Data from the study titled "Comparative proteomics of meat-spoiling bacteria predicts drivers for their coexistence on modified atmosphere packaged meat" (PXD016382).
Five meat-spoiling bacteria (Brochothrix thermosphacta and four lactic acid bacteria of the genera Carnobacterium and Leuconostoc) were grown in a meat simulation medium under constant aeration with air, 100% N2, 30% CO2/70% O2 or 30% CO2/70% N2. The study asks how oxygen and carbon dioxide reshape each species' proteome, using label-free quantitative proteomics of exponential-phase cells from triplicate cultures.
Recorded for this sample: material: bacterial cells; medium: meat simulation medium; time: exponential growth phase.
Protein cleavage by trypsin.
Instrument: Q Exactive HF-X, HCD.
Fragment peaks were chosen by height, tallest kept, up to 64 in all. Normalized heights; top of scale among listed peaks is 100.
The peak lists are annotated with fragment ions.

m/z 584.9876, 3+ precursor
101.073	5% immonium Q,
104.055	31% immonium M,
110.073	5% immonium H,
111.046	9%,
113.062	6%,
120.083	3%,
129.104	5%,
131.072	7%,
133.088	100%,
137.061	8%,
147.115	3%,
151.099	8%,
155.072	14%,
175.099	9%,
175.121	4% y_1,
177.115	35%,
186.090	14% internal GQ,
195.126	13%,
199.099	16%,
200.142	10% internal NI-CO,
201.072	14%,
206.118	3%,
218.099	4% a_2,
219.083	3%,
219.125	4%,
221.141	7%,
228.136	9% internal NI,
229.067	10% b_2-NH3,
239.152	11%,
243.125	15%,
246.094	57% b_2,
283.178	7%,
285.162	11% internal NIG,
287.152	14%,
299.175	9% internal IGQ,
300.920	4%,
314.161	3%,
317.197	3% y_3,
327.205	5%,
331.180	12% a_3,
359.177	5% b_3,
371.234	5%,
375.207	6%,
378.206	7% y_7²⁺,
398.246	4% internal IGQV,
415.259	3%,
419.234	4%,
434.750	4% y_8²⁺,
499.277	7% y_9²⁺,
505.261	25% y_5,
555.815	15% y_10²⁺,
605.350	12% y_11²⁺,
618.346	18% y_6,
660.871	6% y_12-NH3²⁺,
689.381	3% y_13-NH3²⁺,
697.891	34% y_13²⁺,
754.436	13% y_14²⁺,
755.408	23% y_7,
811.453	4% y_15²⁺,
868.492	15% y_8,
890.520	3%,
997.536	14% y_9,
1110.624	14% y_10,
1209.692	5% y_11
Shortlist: {"MNIGQVLELHIGMAAR": 0.99}
Elemental formula: C75H129N23O21S2
Calculated monoisotopic mass: 1751.9175 Da
Precursor error: +13.4 ppm
Share of listed intensity explained: 54%
Bonds covered: 12 of 15
Observed mass: 1751.941 Da
Residues the ladder does not order: G4-Q5, G12-M13